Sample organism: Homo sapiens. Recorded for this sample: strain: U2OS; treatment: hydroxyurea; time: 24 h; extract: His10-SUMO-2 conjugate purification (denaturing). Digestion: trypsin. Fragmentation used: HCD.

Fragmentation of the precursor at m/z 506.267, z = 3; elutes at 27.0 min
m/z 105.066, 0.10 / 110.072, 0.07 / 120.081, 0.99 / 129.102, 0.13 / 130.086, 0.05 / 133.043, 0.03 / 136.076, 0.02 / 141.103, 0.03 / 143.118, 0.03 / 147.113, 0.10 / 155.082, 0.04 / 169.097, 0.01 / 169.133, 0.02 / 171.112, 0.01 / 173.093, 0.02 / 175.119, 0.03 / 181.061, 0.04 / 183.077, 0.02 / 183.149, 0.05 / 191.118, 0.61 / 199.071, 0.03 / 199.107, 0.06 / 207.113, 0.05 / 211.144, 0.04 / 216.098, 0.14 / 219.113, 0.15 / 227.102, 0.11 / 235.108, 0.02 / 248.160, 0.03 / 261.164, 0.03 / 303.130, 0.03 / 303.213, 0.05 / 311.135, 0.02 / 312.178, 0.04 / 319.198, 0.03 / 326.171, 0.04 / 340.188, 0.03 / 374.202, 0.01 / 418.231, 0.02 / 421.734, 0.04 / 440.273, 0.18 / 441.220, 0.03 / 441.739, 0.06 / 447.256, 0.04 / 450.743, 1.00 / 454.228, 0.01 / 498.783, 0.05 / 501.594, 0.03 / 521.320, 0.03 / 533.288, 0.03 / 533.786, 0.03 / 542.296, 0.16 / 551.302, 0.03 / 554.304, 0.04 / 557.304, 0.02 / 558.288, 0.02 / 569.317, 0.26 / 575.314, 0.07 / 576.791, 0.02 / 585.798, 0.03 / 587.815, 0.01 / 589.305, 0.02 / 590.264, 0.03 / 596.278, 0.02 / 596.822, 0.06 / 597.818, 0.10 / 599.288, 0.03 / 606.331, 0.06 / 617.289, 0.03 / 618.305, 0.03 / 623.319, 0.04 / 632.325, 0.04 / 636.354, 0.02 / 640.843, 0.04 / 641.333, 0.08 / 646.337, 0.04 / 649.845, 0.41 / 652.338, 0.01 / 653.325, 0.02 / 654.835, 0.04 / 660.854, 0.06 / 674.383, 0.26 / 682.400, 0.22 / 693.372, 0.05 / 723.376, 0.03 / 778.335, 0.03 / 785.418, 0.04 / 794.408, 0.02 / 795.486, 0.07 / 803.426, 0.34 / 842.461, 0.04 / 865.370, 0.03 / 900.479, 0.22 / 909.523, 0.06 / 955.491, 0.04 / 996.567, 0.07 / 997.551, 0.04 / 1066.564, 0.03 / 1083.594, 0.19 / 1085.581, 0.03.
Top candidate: AFSQSSNLIEHRK (99%)
Chemical formula: C65H105N21O21 | Calculated monoisotopic mass: 1515.7794 Da | Bonds covered: 12 of 12 | Protein: Zinc finger protein 70 (ZNF70, Q9UC06) | Residues: 316-328 | Neutral mass: 1515.779 Da
Peak identities: 110.072: imm. H | 120.081: imm. F | 129.102: y1-H2O | 130.086: y1-NH3 | 147.113: y1 | 191.118: a2 | 207.113: int. FS-CO | 216.098: int. SQ | 219.113: b2 | 235.108: int. FS | 303.130: int. SQS | 303.213: y2 | 440.273: y3 | 498.783: y8²⁺ | 533.288: y9-H2O²⁺ | 533.786: y9-NH3²⁺ | 542.296: y9²⁺ | 551.302: y4-H2O | 569.317: y4 | 590.264: b6-H2O | 597.818: y10-NH3²⁺ | 599.288: b11-NH3²⁺ | 606.331: y10²⁺ | 640.843: y11-H2O²⁺ | 641.333: y11-NH3²⁺ | 649.845: y11²⁺ | 682.400: y5 | 723.376: y12²⁺ | 795.486: y6 | 909.523: y7 | 996.567: y8 | 1066.564: y9-NH3 | 1083.594: y9